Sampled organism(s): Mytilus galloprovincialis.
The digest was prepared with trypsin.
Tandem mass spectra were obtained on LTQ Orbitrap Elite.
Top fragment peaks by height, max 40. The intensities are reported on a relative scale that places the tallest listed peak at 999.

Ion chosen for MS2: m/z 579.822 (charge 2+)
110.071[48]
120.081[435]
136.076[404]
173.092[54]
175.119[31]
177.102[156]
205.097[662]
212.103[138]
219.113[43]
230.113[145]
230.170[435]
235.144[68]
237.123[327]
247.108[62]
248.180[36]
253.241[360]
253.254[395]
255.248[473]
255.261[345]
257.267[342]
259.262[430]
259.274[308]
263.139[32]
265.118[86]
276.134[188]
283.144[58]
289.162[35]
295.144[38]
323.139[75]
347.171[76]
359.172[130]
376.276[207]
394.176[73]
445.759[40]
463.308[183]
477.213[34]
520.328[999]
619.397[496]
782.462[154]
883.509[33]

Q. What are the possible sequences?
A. FGATYVGSK[TMT6plex]
Estimated probability: 99%
Alternatives: none close

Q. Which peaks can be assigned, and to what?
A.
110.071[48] n/a
120.081[435] F immonium
136.076[404] Y immonium
173.092[54] internal-AT
175.119[31] n/a
177.102[156] a2+
205.097[662] b2+
212.103[138] internal-GAT-H2O
219.113[43] n/a
230.113[145] internal-GAT
230.170[435] tag ion
235.144[68] internal-YV-CO
237.123[327] internal-TY-CO
247.108[62] internal-TY-H2O
248.180[36] n/a
253.241[360] n/a
253.254[395] n/a
255.248[473] n/a
255.261[345] n/a
257.267[342] n/a
259.262[430] n/a
259.274[308] n/a
263.139[32] internal-YV
265.118[86] internal-TY
276.134[188] b3+
283.144[58] n/a
289.162[35] n/a
295.144[38] n/a
323.139[75] n/a
347.171[76] n/a
359.172[130] b4-H2O+
376.276[207] y1+
394.176[73] n/a
445.759[40] n/a
463.308[183] y2+
477.213[34] n/a
520.328[999] y3+
619.397[496] y4+
782.462[154] y5+
883.509[33] y6+

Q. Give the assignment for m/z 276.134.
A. That's b3+ at m/z 276.134, in other words the first 3 residues (FGA), charge 1+.

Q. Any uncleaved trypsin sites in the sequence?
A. Missed sites: 0.

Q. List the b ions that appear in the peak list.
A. b2 and b3.